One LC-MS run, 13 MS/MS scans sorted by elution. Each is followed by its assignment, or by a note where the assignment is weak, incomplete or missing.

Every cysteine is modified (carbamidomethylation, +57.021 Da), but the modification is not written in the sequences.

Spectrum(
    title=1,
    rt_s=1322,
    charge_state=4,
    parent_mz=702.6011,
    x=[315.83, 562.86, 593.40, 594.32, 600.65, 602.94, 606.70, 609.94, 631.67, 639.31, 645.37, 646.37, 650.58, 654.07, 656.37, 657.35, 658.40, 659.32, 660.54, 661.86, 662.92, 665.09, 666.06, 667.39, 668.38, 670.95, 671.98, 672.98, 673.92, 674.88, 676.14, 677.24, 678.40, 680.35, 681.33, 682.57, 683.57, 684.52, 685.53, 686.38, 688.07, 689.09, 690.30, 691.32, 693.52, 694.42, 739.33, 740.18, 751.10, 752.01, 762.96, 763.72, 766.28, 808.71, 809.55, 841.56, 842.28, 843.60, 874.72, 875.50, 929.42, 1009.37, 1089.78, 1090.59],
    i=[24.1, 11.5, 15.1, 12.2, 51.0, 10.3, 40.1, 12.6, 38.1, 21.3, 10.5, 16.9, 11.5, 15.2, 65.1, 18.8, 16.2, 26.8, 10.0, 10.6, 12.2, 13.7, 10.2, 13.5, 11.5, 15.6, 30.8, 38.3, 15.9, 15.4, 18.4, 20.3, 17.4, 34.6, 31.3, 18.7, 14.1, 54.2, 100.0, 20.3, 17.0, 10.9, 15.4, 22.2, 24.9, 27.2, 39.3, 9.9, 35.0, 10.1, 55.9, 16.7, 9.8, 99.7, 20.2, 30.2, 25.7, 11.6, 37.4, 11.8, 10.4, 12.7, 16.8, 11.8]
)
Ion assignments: y6++ (315.83); y15++ (751.10); y17++ +GK (843.60); y17+++ (562.86); y18+++ +L (600.65); y20+++ +DD (677.24); y22+++ +GE (739.33); y23+++ +A (762.96); y24+++ +H (808.71); y25+++ +V (841.56); y26+++ +V (874.72); b6 (593.40); b10 (1009.37); b22++ (1089.78)
Possible identities: {"SVVVHAGEDDLGKGGNQASLQN[+0.9840]GNAGRR": 0.70, "SVVVHAGEDDLGKGGN[+0.9840]QASLQNGNAGRR": 0.05, "SVVVHAGEDDLGKGGNQASLQ[+0.9840]NGNAGRR": 0.05, "SVVVHAGEDDLGKGGNQ[+0.9840]ASLQNGNAGRR": 0.05}
Protein: Extracellular superoxide dismutase [Cu-Zn] (Sod3, O09164)
Taxon: Mus musculus

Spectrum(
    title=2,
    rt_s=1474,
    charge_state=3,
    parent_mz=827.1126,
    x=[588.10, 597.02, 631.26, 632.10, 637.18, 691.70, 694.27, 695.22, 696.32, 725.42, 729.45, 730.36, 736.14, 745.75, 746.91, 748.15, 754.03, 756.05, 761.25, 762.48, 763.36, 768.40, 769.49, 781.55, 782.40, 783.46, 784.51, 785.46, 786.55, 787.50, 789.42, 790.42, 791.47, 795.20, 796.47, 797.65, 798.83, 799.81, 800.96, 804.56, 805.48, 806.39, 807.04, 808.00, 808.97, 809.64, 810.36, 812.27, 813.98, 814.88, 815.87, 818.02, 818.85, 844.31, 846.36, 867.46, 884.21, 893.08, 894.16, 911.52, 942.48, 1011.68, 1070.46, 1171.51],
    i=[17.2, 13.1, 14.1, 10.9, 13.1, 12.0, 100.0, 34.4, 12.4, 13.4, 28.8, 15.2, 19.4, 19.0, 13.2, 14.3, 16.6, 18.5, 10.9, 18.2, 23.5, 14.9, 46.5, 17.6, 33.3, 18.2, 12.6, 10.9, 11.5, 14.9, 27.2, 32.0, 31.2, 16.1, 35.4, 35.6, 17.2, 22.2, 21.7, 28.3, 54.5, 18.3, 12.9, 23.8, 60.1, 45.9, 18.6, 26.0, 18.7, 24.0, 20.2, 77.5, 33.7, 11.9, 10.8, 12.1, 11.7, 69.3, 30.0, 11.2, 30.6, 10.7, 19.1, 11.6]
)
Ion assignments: y9 (729.45); y19++ (893.08); b8 (694.27); b13 (1171.51); b16++ +THK (769.49); b8 isotope (695.22); y9 isotope (730.36)
Possible identities: {"GGGPGPRDPPPGETHKLVVVGGGGVGK selected as M+1": 0.45}

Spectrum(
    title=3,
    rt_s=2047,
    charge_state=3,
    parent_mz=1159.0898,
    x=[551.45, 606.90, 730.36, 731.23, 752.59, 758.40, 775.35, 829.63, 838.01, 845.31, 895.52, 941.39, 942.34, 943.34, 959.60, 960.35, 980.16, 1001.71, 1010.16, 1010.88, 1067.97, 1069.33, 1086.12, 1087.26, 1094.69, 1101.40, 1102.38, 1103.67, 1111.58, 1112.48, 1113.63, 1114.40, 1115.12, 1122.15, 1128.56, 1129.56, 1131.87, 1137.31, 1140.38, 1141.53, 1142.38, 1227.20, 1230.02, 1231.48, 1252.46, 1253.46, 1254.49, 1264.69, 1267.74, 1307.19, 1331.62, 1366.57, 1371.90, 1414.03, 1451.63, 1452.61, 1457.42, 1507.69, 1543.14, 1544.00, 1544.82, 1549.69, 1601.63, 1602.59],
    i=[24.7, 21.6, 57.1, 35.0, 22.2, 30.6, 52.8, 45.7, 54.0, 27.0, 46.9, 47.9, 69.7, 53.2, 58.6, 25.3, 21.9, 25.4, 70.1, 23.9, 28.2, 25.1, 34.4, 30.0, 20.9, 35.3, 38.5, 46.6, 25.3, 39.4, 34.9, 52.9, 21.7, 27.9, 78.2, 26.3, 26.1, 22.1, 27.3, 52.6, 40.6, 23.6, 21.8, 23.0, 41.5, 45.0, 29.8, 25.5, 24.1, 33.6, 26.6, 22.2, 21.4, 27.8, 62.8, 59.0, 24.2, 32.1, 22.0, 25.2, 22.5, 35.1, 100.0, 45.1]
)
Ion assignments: y7 (730.36); y8 +N[+0.9840] (845.31); y9 +P (942.34); y10 +C (1102.38); y14++ (758.40); y19++ (1010.16); y21++ +GF (1112.48); y25++ (1371.90); y29++ (1601.63); b9 (1137.31); b10 +D (1252.46); b22++ (1267.74); b20-H2O++ (1114.40); b23-H2O++ or y24++ (1307.19); y7 isotope (731.23); y9 isotope (943.34)
Possible identities: {"CLNGQCECDDGFTGADCGDLQCPN[+0.9840]GCSGHGR": 0.80}

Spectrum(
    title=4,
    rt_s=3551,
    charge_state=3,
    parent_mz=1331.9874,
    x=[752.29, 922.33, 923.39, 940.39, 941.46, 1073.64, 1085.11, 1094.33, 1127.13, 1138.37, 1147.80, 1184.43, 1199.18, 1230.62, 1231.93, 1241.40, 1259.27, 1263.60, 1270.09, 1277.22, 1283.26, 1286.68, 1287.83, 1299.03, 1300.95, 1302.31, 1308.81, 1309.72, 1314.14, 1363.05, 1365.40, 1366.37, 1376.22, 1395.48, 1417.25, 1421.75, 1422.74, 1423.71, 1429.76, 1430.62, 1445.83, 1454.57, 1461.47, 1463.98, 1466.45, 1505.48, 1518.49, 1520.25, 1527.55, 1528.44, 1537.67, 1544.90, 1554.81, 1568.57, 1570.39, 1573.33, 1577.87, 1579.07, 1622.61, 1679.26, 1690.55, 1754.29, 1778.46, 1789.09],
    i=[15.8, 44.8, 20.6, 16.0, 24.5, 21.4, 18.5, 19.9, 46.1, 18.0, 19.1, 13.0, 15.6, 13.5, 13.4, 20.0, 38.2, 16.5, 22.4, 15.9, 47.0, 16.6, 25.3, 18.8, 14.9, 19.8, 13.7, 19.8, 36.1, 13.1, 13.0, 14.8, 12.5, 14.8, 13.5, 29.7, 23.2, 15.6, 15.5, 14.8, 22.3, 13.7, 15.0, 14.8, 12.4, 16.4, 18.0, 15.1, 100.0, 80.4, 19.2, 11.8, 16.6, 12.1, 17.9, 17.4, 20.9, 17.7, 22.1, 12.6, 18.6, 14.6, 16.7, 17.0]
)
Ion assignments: y10 (1073.64); y13 +AER (1429.76); y14 +D (1544.90); y23++ (1270.09); y28++ (1527.55); y31++ +HST (1690.55); y31+++ (1127.13); b7 (752.29); b9 +ST (940.39); b24++ (1283.26); b27++ +AER (1461.47); b33++ (1789.09); b25-H2O++ (1309.72); b9-H2O or b26+++ (922.33)
Possible identities: {"LSLEGDHSTPPSAYGSVKPYTN[+0.9840]FDAERDALNIETAVK": 0.30}

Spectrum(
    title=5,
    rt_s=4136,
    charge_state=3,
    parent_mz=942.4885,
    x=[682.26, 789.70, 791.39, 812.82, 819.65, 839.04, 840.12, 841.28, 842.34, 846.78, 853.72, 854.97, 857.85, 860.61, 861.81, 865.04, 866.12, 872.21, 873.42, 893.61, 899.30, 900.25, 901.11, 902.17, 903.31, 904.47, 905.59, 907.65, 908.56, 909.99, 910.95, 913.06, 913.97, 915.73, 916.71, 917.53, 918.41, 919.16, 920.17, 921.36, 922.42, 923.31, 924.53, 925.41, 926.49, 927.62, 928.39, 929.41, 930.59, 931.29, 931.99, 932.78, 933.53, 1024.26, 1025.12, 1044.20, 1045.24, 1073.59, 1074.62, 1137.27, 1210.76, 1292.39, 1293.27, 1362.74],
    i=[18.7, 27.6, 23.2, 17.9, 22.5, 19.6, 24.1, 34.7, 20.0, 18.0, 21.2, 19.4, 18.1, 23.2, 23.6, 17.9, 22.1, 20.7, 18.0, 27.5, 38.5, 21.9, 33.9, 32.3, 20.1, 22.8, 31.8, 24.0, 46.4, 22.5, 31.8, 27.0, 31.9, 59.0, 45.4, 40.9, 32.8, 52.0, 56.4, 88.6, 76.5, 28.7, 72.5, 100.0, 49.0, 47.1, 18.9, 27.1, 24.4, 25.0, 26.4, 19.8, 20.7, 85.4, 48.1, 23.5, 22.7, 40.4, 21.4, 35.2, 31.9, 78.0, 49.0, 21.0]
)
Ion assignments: y11 (1073.59); y17++ (872.21); y23++ (1137.27); y24++ +F (1210.76); y25++ +Y (1292.39); y25+++ (861.81); y26+++ +Q (904.47); b9 (1024.26); b13-H2O++ (682.26); y18++ or y9 (901.11); b9 isotope (1025.12); y11 isotope (1074.62)
Possible identities: {"IQYFGQSLSGGQDLTRDGLVDLAVGSK selected as M+1": 0.60}

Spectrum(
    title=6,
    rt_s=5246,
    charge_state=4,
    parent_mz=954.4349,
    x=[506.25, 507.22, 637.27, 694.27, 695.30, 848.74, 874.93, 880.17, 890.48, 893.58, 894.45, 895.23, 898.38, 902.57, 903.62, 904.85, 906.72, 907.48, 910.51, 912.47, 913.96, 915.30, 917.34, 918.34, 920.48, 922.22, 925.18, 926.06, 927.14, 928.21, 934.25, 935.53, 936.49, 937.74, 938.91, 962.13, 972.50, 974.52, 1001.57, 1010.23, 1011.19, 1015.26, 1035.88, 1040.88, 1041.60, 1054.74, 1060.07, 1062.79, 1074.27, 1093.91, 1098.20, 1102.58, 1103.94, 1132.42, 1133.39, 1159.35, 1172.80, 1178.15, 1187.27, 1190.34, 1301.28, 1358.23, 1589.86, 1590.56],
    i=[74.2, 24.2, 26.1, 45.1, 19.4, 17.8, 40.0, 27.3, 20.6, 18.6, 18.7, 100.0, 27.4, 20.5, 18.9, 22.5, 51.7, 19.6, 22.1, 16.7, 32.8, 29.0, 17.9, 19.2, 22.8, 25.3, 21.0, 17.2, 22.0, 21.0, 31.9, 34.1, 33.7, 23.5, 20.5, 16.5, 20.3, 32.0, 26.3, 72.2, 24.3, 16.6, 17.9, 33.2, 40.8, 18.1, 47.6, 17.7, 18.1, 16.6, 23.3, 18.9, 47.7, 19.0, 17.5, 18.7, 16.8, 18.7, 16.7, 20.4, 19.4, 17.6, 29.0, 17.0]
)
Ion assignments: y4 (506.25); y5 +M (637.27); y6 +G (694.27); y16++ (898.38); y17++ +A (934.25); y19++ +EQ (1062.79); b16++ (910.51); b18++ +QA (1010.23); b20++ +PA (1093.91); b22++ +SV (1187.27); b24++ +VE (1301.28); b17++ or b9 (974.52); y4 isotope (507.22); y6 isotope (695.30)
Possible identities: {"GSDWLGDQDAIHYMTEQAPASVVELENYGMPFSR selected as M+1": 0.85}
Chemical formula: C167H245N43O56S2
Explained intensity: 26%
Protein: Succinate dehydrogenase [ubiquinone] flavoprotein subunit, mitochondrial (Sdha, Q8K2B3)
Taxon: Mus musculus

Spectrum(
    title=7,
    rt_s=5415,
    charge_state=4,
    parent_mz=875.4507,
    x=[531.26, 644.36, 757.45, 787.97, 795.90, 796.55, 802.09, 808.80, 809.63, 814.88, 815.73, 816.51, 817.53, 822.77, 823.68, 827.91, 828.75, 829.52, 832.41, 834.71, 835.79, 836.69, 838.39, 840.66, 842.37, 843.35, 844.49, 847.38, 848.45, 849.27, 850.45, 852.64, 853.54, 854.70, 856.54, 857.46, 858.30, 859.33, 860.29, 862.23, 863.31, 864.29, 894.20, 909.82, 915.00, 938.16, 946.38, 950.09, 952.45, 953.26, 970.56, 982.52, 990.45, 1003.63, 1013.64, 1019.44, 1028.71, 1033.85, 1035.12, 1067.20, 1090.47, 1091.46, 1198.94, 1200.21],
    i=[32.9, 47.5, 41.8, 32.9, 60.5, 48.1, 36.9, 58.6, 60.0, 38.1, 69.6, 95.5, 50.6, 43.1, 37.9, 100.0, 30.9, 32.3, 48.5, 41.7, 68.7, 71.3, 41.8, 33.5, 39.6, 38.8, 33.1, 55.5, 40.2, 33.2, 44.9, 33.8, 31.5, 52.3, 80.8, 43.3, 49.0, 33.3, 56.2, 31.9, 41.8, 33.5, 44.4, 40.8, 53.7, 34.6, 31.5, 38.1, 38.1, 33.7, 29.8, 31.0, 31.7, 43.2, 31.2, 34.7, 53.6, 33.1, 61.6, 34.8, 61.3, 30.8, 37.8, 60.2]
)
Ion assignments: y4 (531.26); y5 +L (644.36); y6 +L (757.45); y16++ (856.54); y19++ +ENA (1013.64); b9 (1090.47); b16++ (894.20); b9 isotope (1091.46)
Possible identities: {"DVLFLKDCVGPEVENACANPAAGTVILLENLR selected as M+1": 0.80}

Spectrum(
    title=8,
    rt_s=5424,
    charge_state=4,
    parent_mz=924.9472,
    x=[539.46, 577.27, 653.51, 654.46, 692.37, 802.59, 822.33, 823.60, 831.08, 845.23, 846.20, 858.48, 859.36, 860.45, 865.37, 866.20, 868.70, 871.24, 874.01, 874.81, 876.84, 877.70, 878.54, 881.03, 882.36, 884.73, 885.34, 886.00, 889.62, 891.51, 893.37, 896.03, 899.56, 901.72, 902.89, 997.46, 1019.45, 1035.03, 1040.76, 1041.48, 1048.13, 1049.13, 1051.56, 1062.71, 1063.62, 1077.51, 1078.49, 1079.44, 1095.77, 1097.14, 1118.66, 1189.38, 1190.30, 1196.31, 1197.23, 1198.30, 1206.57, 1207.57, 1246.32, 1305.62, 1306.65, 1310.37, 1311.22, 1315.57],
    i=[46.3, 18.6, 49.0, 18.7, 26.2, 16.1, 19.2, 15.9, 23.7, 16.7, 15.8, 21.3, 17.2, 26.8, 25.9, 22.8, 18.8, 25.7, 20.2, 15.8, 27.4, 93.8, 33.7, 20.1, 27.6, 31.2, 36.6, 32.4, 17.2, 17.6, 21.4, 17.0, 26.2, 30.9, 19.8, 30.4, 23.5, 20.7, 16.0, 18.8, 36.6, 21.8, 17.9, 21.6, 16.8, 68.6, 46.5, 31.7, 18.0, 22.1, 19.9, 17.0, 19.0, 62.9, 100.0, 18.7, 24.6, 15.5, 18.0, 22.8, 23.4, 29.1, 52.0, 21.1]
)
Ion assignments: y4 (577.27); y6 +NM (822.33); y7 +A (893.37); y9 +PS (1077.51); y9++ (539.46); y17++ (1019.45); y18++ +G (1048.13); y21++ +PIS (1196.31); b8 (889.62); b12 (1305.62); b12++ (653.51); b10-H2O (1041.48); y10 or b11 (1206.57); b23++ or y22++ (1246.32); y9 isotope (1078.49); b12 isotope (1306.65)
Possible identities: {"KIGYNPDTVAFVPISGWN[+0.9840]GDNMLEPSANMPWFK": 0.45, "KIGYNPDTVAFVPISGWNGDNMLEPSANMPWFK selected as M+1": 0.25, "KIGYN[+0.9840]PDTVAFVPISGWNGDNMLEPSANMPWFK": 0.10, "KIGYNPDTVAFVPISGWNGDN[+0.9840]MLEPSANMPWFK": 0.05}
Protein: Elongation factor 1-alpha 1 (Eef1a1, P10126)
Taxon: Mus musculus

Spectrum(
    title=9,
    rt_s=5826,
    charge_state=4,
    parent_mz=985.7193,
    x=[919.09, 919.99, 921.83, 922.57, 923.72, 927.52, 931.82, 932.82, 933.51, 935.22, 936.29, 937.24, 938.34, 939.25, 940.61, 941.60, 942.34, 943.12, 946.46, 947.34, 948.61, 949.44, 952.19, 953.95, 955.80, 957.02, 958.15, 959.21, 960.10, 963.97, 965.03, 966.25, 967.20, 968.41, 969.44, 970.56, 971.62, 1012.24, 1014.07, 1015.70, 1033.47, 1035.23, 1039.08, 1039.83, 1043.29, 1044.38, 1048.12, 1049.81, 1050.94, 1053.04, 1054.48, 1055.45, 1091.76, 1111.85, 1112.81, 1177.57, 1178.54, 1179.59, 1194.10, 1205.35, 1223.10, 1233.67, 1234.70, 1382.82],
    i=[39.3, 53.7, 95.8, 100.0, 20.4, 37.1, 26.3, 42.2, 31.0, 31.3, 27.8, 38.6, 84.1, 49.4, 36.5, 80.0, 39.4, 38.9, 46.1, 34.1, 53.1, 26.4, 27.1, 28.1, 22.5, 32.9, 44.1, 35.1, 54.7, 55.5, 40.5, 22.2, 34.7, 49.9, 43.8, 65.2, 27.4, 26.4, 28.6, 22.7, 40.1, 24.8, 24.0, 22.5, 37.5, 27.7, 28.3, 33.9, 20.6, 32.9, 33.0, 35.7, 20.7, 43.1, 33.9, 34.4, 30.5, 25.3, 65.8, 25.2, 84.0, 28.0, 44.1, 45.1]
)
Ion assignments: y7 (948.61); y18++ (1054.48); y20++ +WN[+0.9840] (1205.35); y21++ +G (1233.67); b11 (1177.57); y7 isotope (949.44); b11 isotope (1178.54)
Possible identities: {"IGYNPDTVAFVPISGWN[+0.9840]GDNMLEPSANMPWFKGWK": 0.50}

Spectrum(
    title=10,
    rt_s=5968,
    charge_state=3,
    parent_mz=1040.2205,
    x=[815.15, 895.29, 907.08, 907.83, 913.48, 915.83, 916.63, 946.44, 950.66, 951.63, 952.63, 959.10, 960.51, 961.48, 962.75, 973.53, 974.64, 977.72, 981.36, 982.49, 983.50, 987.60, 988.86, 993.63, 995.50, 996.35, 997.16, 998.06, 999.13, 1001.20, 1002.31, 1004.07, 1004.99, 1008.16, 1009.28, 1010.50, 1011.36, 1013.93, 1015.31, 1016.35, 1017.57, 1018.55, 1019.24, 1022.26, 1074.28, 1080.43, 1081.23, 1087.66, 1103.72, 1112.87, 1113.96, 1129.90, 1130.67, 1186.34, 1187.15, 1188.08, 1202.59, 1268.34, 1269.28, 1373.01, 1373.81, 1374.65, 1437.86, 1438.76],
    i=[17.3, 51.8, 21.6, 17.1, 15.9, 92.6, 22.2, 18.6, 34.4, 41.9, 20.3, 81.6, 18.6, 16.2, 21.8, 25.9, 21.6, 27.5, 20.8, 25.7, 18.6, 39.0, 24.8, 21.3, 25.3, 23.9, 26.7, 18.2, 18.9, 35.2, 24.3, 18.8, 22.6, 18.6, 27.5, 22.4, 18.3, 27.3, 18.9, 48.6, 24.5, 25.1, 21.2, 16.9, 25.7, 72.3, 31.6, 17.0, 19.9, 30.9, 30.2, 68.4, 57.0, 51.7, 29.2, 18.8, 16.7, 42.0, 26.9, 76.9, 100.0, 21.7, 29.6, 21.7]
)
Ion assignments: y8 (962.75); y16++ (895.29); y18++ +IQ (1016.35); y19++ +E (1080.43); y20++ +V (1129.90); y22++ +YL (1268.34); y24++ +PI (1373.01); y24+++ (915.83); y25++ +E (1437.86); b17++ (1022.26)
Possible identities: {"LMEPIYLVEIQCPEQ[+0.9840]VVGGIYGVLNRK": 0.15, "LMEPIYLVEIQ[+0.9840]CPEQVVGGIYGVLNRK": 0.15, "LMEPIYLVEIQCPEQVVGGIYGVLN[+0.9840]RK": 0.15, "LMEPIYLVEIQCPEQVVGGIYGVLNRK selected as M+1": 0.15}

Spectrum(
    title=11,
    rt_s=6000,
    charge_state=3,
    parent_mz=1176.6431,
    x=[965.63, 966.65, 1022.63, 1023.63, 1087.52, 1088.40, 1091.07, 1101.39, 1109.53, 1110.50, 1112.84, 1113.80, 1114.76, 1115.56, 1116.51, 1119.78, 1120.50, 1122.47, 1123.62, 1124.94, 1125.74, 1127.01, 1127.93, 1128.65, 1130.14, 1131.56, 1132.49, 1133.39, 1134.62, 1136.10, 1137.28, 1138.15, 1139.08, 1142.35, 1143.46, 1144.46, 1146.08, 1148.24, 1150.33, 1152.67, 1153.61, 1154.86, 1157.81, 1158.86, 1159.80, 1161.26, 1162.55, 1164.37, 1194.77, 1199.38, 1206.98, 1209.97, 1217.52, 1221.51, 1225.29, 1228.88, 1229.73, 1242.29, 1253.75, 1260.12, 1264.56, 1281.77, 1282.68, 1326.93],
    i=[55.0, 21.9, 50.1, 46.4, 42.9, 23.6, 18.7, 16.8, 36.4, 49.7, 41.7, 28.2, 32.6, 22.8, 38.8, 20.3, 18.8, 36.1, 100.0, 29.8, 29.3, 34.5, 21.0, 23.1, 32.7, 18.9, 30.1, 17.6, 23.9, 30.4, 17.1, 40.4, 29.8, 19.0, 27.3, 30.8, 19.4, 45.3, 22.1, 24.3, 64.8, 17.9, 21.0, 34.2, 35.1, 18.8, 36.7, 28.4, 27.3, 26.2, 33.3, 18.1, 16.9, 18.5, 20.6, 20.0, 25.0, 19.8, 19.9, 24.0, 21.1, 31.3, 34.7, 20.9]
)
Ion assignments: nothing assigned
Possible identities: unassigned

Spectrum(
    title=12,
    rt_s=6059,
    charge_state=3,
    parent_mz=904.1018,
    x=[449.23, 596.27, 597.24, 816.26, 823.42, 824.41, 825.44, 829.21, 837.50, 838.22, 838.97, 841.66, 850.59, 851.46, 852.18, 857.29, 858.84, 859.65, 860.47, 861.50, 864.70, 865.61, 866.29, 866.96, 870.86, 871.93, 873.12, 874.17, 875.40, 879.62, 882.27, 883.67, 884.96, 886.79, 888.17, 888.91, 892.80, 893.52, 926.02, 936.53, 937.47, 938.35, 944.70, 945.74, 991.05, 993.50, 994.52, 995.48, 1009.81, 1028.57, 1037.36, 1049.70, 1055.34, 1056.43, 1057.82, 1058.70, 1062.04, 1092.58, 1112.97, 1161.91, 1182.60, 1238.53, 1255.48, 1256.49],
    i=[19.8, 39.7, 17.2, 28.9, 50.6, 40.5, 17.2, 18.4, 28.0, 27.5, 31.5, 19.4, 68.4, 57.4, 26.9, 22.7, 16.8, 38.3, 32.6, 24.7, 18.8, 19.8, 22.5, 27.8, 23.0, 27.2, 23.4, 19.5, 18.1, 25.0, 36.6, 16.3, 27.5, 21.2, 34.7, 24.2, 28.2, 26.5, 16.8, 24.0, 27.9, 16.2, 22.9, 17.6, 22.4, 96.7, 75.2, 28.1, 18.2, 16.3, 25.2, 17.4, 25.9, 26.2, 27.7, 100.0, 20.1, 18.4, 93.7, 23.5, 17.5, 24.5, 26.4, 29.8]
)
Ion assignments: nothing assigned
Possible identities: unknown

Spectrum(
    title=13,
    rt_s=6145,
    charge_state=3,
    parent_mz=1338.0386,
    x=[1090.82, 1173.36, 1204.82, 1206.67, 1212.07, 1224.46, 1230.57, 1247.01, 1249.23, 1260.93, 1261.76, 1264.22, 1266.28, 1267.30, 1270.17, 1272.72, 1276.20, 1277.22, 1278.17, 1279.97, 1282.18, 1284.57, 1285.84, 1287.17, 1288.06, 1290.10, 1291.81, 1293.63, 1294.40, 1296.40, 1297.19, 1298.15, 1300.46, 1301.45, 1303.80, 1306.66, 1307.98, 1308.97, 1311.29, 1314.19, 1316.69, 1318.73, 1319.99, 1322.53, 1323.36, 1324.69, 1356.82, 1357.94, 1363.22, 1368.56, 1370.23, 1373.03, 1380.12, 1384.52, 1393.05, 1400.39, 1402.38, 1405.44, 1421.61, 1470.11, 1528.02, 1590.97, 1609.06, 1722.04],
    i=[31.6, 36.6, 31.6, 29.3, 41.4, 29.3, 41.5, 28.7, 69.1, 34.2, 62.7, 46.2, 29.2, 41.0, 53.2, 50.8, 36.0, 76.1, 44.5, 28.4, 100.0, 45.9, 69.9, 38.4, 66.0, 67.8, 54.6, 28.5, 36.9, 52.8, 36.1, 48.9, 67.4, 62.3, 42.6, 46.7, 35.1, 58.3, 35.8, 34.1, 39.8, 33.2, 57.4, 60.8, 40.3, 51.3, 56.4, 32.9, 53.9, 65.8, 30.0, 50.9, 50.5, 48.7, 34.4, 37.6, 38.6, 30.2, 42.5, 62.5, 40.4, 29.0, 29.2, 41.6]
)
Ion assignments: nothing assigned
Possible identities: unidentified

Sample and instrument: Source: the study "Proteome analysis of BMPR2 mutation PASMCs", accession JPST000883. Taxon: Mus musculus. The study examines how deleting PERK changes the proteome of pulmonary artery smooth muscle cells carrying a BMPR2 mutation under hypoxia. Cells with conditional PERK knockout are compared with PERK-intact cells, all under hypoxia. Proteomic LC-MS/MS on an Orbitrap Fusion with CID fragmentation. Sample conditions: material: pulmonary artery smooth muscle cells; genotype: BMPR2 mutant, PERK conditional knockout; treatment: hypoxia. Cleaved with trypsin. The instrument used was Orbitrap Fusion ETD. Fragment m/z values are accurate only to about 0.5.